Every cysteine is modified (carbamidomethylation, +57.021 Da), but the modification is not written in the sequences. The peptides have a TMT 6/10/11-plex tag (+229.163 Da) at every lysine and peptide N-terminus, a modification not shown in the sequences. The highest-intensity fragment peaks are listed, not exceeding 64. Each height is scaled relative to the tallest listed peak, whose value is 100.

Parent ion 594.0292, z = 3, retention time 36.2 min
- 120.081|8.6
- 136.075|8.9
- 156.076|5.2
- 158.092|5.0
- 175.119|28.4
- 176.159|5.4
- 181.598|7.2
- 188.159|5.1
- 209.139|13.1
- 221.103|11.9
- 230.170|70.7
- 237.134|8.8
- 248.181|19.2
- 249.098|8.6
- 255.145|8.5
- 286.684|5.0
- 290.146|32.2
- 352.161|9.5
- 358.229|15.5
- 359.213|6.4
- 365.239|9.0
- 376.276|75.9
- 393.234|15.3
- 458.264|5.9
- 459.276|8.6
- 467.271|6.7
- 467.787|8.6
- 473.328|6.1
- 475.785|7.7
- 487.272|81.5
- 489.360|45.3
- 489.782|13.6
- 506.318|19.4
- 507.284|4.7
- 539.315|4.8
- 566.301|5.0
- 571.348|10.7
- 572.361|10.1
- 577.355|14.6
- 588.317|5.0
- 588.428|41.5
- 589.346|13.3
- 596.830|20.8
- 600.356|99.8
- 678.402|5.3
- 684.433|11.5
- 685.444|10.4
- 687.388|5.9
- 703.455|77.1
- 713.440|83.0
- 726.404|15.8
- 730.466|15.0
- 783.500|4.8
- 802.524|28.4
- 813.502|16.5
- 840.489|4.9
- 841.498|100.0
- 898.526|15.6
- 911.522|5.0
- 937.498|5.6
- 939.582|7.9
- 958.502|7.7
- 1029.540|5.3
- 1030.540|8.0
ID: QEILQHVDVIK
Confidence in the match: 99%
Other contenders: none
Modifications: only the fixed ones; Molecular formula: C75[13C]8H140N18[15N]2O22; Calculated monoisotopic mass: 1779.0660 Da; Mass error: -0.1 ppm; Backbone bonds with an ion: 10 of 10; Measured neutral mass: 1779.066 Da; Residues whose order the peaks leave open: none
Ion assignments: {"209.139": "internal-HV-CO", "230.170": "whole tag", "237.134": "internal-HV", "352.161": "internal-HVD", "358.229": "b1+", "376.276": "y1+", "459.276": "a2+", "487.272": "b2+", "489.360": "y2+", "489.782": "b6++", "539.315": "b7++", "572.361": "a3+", "588.317": "b8-NH3++", "588.428": "y3+", "596.830": "b8++", "600.356": "b3+", "685.444": "y4-H2O+", "703.455": "y4+", "713.440": "b4+", "802.524": "y5+", "813.502": "a5+", "841.498": "b5+", "939.582": "y6+"}

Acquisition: This sample is of Rattus norvegicus origin. Experimental condition: material: whole brain. Proteolysis: trypsin. Spectra from Orbitrap Fusion, fragmentation method HCD.